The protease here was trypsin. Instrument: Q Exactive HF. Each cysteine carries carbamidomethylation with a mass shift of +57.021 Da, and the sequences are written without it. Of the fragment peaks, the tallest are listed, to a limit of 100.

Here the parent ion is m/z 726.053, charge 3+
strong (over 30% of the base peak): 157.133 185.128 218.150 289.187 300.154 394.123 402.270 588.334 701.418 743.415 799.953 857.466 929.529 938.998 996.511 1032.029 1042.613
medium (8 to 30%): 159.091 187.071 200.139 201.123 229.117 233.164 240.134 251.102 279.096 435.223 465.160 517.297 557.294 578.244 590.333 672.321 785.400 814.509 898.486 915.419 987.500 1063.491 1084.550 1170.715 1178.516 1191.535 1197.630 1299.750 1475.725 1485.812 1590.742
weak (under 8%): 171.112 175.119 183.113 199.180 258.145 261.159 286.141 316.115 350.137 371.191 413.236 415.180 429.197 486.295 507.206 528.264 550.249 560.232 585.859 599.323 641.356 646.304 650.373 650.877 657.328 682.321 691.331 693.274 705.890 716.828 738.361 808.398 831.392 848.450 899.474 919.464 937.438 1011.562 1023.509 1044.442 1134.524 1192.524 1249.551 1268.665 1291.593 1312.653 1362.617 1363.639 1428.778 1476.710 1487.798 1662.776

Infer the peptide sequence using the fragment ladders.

The precursor, m/z 726.053 with charge state 3+, has neutral mass 2175.137 Da.

y series read C-terminus first; origin at water plus a proton (19.018):
y2 218.150: +199.132 = a gap that may be A + K (this step gives no order)
y3 289.187: +71.037 = A
y4 402.270: +113.083 = L/I
y5 517.297: +115.027 = D
y6 588.334: +71.037 = A
y7 701.418: +113.084 = L/I
y8 814.509: +113.091 = L/I
y9 929.529: +115.020 = D
y10 1042.613: +113.084 = L/I
y11 1170.715: +128.102 = K
y12 1299.750: +129.035 = E
y(n) 1485.812: +186.062 = a gap that may be W, or A + D, or E + G (this step gives no order)
MH+ exceeds the last y ion by 690.33, corresponding to a gap, left open

Here is the b series, read from the N-terminus and starting from a proton (1.007):
b2 185.128: +184.121 = a gap that may be A + L/I (this step gives no order)
b3 300.154: +115.026 = D
b5 578.244: +278.090 = a gap that may be D + Y, or F + M, or M + M(+15.99) (this step gives no order)
b6 691.331: +113.087 = L/I
b(n) 1134.524: +443.193 = a gap, left open
b(n) 1475.725: +341.201 = a gap, left open

The steps fix [184.121]D[278.090]L[186.062]EKLDLLADLA[199.132], where a mass stands for residues that they leave open. L stands for leucine or isoleucine, which have the same mass.

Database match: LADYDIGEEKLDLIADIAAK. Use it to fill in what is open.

184.121: LA, 184.121 by calculation
278.090: YD, 278.090 by calculation
186.062: GE, 186.064 by calculation
199.132: AK, 199.132 by calculation
Whole peptide: calculated 2175.131 Da, measured 2175.137.

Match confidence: 99%
Fragment assignments: 157.13: a2, 996.51: y18++, 300.15: b3, 185.13: b2, 799.95: y15++, 1032.03: y19++, 588.33: y6, 394.12: internal DYD, 743.42: y14++, 929.53: y9, 1042.61: y10, 289.19: y3, 857.47: y16++, 402.27: y4, 939.00: y17++, 218.15: y2, 701.42: y7, 251.10: internal DY-CO, 814.51: y8, 578.24: b5, 1485.81: y14, 279.10: internal DY, 465.16: internal ADYD, 201.12: y2-NH3, 1170.72: y11, 517.30: y5, 240.13: internal EK-H2O, 229.12: internal DI, 1299.75: y12, 187.07: internal AD, 1475.73: b13, 200.14: y2-H2O, 987.50: y18-H2O++, 415.18: internal DIGE, 371.19: internal ADIA, 316.12: internal GEE, 585.86: y11++, 507.21: internal DYDI, 429.20: internal IGEE, 738.36: b13++, 413.24: internal DLIA, 550.25: a5, 258.15: internal EK, 1023.51: y19-NH3++, 650.88: y12++ iso1, 286.14: internal DIG, 691.33: b6, 171.11: internal IG, 650.37: y12++, 705.89: y13-H2O++, 1134.52: b10, 560.23: b5-H2O, 350.14: internal ADY